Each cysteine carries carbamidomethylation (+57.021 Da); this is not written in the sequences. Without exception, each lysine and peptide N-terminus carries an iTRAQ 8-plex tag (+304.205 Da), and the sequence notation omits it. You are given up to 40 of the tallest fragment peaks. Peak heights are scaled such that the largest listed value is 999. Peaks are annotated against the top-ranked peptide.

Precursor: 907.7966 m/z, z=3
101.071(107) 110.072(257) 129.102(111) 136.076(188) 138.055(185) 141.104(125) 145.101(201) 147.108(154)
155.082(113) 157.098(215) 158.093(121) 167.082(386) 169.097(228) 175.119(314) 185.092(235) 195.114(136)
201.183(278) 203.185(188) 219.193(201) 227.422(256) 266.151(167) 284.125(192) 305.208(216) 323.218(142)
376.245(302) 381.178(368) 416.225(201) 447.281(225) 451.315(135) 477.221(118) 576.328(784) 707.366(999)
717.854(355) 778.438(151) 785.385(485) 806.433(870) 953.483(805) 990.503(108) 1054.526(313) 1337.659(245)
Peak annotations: 175.119 (y1 +R) | 416.225 (y4 +PSG) | 785.385 (y8) | 953.483 (y10 +PA) | 1054.526 (y11 +T) | 1337.659 (y14 +PAD) | 717.854 (y15++ +P) | 376.245 (b1 +A) | 447.281 (b2 +A) | 576.328 (b3 +E) | 707.366 (b4 +M) | 806.433 (b5 +V) | 158.093 (y1-NH3) | 778.438 (a5) | 141.104 (internal-PA-CO) | 157.098 (internal-PS-CO) | 167.082 (internal-PS-H2O) | 169.097 (internal-PA) | 185.092 (internal-PS) | 195.114 (internal-PP) | 266.151 (internal-PPA) | 284.125 (internal-PAD) | 381.178 (internal-PPAD)
Likeliest peptide: AAEMVPSLPSPPADTPAPASNPSGR
Probability: 0.99
Modified residues: only the fixed ones
Monoisotopic mass: 2720.3746 Da
Backbone bonds with an ion: 12 of 24
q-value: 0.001

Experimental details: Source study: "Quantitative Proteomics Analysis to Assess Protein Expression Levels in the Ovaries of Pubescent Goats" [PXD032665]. organism=Capra hircus. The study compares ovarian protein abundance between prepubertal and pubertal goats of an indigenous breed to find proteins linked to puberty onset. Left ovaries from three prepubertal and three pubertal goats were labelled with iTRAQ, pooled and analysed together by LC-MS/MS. Conditions of this sample: strain: Anhui white goat; material: ovary; itraq mix: prepubertal and pubertal ovaries. Enzyme used for proteolysis: trypsin. The instrument in this experiment was Q Exactive HF.